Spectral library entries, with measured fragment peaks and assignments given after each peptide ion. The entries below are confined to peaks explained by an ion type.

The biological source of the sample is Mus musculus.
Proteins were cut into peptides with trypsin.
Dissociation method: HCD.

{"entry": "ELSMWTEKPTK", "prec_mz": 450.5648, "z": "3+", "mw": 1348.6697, "msms": {"70.066": [25, "imm(P)"], "74.061": [6, "y1²⁺"], "84.045": [18, "imm(E-H2O)"], "84.081": [15, "imm(K-NH3)"], "86.097": [100, "imm(L/I)"], "102.055": [20, "a1"], "104.053": [10, "imm(M)"], "129.102": [24, "y1-H2O"], "130.086": [5, "y1-NH3"], "147.113": [11, "y1"], "159.092": [31, "imm(W)"], "215.139": [18, "a2"], "225.124": [6, "b2-H2O"], "312.156": [6, "b3-H2O"], "345.214": [14, "y3"], "352.203": [6, "y6²⁺"], "436.729": [10, "y7-NH3²⁺"], "445.244": [20, "y7²⁺"], "510.763": [5, "y8²⁺"], "554.280": [5, "y9²⁺"], "703.400": [9, "y6"]}}
Confidence: secure, 99%

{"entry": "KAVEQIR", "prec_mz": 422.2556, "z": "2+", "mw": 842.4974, "msms": {"158.093": [2, "y1-NH3"], "175.119": [10, "y1"], "182.129": [3, "b2-H2O"], "183.113": [7, "b2-NH3"], "200.139": [4, "b2"], "271.176": [2, "y2-NH3"], "281.197": [3, "b3-H2O"], "282.182": [2, "b3-NH3"], "288.204": [2, "y2"], "299.209": [2, "b3"], "300.156": [3, "int(AVE)"], "357.178": [2, "int(VEQ)"], "399.236": [2, "y3-NH3"], "413.253": [2, "precursor-H2O²⁺"], "413.743": [23, "precursor-NH3²⁺"], "416.262": [10, "y3"], "428.215": [2, "int(AVEQ)"], "527.295": [2, "y4-H2O"], "545.304": [22, "y4"], "644.372": [57, "y5"], "698.385": [1, "y6-NH3"], "715.409": [100, "y6"]}}
Confidence: secure, 99%

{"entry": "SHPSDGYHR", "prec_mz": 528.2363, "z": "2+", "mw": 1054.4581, "msms": {"175.119": [4, "y1"], "197.103": [10, "a2"], "207.087": [3, "b2-H2O"], "225.098": [70, "b2"], "322.150": [1, "b3"], "416.191": [8, "y7²⁺"], "475.716": [1, "y8-H2O²⁺"], "484.721": [3, "y8²⁺"], "519.230": [2, "precursor-H2O²⁺"], "532.262": [8, "y4"], "647.289": [1, "y5"], "734.319": [4, "y6"], "813.362": [3, "y7-H2O"], "814.346": [3, "y7-NH3"], "831.373": [100, "y7"]}}
Confidence: secure, 99%